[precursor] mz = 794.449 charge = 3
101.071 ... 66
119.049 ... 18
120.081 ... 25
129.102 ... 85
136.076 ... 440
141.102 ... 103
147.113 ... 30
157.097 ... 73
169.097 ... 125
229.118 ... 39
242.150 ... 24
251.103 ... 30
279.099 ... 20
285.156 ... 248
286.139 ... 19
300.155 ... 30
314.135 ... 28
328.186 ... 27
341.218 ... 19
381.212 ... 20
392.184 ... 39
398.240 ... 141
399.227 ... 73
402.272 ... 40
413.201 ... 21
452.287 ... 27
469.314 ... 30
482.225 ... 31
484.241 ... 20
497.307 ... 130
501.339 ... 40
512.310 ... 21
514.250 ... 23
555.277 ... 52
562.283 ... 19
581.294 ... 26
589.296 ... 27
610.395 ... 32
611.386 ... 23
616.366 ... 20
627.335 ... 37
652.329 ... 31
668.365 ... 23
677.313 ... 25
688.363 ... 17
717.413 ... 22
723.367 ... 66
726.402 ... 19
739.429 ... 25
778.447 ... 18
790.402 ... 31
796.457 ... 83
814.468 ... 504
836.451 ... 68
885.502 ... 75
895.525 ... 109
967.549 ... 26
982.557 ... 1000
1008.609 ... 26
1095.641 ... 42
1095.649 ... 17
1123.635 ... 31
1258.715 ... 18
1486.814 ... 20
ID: GVQLVLDAVLDYLPAPTDVAAIK (near certain, 99%)
PTMs: none | Chemical formula: C110H181N25O33 | Bonds covered: 18 of 22 | Source protein: Elongation factor G (fusA, P80868) | Protein's organism: Bacillus subtilis | Residues the ladder does not order: G1-V2, D7-A8, A20-I22
Assigned peaks:
m/z 101.071: imm. Q
m/z 129.102: a_2
m/z 136.076: imm. Y
m/z 141.102: int. PA-CO
m/z 147.113: y_1
m/z 157.097: b_2
m/z 169.097: int. PA
m/z 229.118: int. LD
m/z 242.150: int. QL
m/z 251.103: int. DY-CO
m/z 279.099: int. DY
m/z 285.156: b_3
m/z 286.139: int. DAV
m/z 300.155: int. LDA
m/z 314.135: int. PTD
m/z 328.186: int. VLD
m/z 341.218: int. VQL
m/z 381.212: b_4-NH3
m/z 392.184: int. LDY
m/z 398.240: b_4
m/z 399.227: y_8-NH3++
m/z 402.272: y_4
m/z 413.201: int. PTDV
m/z 469.314: a_5
m/z 482.225: int. PAPTD
m/z 484.241: int. PTDVA
m/z 497.307: b_5
m/z 501.339: y_5
m/z 555.277: int. PTDVAA
m/z 581.294: int. PAPTDV
m/z 610.395: b_6
m/z 616.366: y_6
m/z 717.413: y_7
m/z 778.447: b_8-H2O
m/z 796.457: b_8
m/z 814.468: y_8
m/z 885.502: y_9
m/z 895.525: b_9
m/z 982.557: y_10
m/z 1008.609: b_10
m/z 1095.641: y_11
m/z 1123.635: b_11
m/z 1258.715: y_12
m/z 1486.814: y_14

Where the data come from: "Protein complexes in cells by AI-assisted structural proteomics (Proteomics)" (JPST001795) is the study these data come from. Organism(s): Bacillus subtilis subsp. subtilis str. 168. The sample: strain: 168. Cleaved with trypsin. Acquisition instrument: Q Exactive.